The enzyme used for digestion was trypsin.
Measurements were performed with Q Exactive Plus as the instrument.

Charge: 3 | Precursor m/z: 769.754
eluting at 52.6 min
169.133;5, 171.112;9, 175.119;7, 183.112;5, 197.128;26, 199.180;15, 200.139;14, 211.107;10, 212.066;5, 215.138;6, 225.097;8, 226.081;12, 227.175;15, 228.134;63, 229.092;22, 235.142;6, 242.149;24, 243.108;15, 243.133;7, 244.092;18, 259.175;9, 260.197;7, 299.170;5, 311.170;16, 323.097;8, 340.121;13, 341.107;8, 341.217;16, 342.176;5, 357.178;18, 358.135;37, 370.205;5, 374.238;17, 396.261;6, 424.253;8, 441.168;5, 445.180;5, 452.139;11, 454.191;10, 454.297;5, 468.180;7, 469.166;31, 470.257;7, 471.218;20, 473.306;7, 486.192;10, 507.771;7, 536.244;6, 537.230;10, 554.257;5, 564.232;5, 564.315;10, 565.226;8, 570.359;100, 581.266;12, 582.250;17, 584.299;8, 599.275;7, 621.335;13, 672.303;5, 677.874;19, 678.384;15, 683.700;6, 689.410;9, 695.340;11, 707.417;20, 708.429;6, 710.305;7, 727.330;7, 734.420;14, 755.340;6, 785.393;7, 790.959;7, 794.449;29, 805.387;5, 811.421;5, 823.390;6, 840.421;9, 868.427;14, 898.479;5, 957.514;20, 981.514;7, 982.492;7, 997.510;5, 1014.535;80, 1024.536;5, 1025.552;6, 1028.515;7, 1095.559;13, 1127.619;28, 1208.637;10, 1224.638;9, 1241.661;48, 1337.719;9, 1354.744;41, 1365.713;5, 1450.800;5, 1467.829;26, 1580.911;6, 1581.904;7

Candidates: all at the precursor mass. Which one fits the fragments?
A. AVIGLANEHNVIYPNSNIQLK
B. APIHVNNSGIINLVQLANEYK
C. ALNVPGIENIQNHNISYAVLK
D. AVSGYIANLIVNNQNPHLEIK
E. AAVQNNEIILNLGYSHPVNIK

Candidate E. Ion types: b and y; matched: 5 for A, 0 for B, 4 for C, 4 for D and 24 for E.

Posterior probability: 99%
What each peak is:
- 169.133: int. PV-CO
- 171.112: int. AV
- 197.128: int. PV
- 199.180: int. II-CO
- 200.139: int. VQ-CO
- 215.138: int. EI-CO
- 225.097: int. SH
- 226.081: int. NE-H2O
- 227.175: int. II
- 228.134: int. VQ
- 229.092: int. NN
- 242.149: b3
- 243.108: int. QN
- 243.133: int. EI
- 244.092: int. NE
- 260.197: y2
- 299.170: int. AVQ
- 311.170: int. PVN
- 340.121: int. NNE-H2O
- 341.217: int. ILN
- 342.176: int. VQN
- 357.178: int. NEI
- 358.135: int. NNE
- 370.205: b4
- 374.238: y3
- 424.253: int. PVNI
- 445.180: int. GYSH
- 470.257: y8-H2O^2
- 471.218: int. NNEI
- 473.306: y4
- 486.192: int. QNNE
- 507.771: y9^2
- 564.315: y10^2
- 570.359: y5
- 581.266: b6-NH3
- 621.335: y11^2
- 677.874: y12^2
- 707.417: y6
- 710.305: b7-NH3
- 727.330: b7
- 734.420: y13^2
- 790.959: y14^2
- 794.449: y7
- 823.390: b8-NH3
- 840.421: b8
- 957.514: y8
- 997.510: y9-NH3
- 1014.535: y9
- 1024.536: b19^2
- 1127.619: y10
- 1224.638: y11-NH3
- 1241.661: y11
- 1337.719: y12-NH3
- 1354.744: y12
- 1450.800: y13-NH3
- 1467.829: y13
- 1580.911: y14
- 1581.904: y14 iso1